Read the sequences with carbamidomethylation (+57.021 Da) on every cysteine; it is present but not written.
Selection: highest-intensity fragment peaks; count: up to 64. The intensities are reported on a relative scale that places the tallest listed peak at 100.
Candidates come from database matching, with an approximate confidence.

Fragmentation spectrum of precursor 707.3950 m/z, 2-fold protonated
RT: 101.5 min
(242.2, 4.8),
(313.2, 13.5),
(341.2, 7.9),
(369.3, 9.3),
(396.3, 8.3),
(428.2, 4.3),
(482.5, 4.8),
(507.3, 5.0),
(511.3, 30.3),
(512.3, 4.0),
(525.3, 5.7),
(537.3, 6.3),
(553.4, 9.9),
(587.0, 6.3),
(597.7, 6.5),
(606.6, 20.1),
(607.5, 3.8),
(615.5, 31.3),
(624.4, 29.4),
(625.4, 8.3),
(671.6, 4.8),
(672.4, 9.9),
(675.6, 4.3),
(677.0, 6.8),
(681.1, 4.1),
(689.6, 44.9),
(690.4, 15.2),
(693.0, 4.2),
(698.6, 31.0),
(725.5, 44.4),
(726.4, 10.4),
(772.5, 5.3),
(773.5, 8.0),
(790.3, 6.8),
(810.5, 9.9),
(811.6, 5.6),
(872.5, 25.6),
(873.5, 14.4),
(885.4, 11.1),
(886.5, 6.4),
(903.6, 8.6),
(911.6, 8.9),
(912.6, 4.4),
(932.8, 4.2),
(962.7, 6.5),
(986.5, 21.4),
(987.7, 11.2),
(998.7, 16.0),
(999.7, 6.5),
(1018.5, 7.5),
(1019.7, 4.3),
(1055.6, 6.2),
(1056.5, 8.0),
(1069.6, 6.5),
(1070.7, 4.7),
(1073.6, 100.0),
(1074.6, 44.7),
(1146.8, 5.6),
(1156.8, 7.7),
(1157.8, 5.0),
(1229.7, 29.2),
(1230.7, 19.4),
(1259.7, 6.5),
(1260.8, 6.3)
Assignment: AIGVSNFTLDQLK(+8)
Est. probability: 0.99
Mods: a heavy SILAC label on K13
Elemental formula: C57[13C]6H104N14[15N]2O20
Calculated mass: 1412.7755 Da
Mass error: -0.0 ppm
From protein: Aldo/keto reductase family protein (NWMN_0572, A0A0H3KB88)
Neutral mass: 1412.775 Da
Ion assignments:
242.2,b3+
313.2,a4+
341.2,b4+
396.3,y3+
428.2,b5+
511.3,y4+
512.3,y4+ iso1
525.3,b6-NH3+
537.3,y9++
587.0,y10++
615.5,y11++
624.4,y5+
625.4,y5+ iso1
672.4,b7-NH3+
698.6,p-H2O++
725.5,y6+
726.4,y6+ iso1
772.5,b8-H2O+
773.5,b8-NH3+
790.3,b8+
872.5,y7+
873.5,y7+ iso1
903.6,b9+
986.5,y8+
987.7,y8+ iso1
1018.5,b10+
1019.7,b10+ iso1
1055.6,y9-H2O+
1056.5,y9-NH3+
1073.6,y9+
1074.6,y9+ iso1
1229.7,y11+
1230.7,y11+ iso1
1259.7,b12+
1260.8,b12+ iso1

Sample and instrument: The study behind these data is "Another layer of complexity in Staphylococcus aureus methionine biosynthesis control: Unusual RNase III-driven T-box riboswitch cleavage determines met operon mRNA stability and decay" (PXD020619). Sample source (organism): Staphylococcus aureus subsp. aureus str. Newman. Protease for the digest: trypsin. MS/MS fragmentation: CID. The fragment scans are low resolution (about ±0.5 m/z).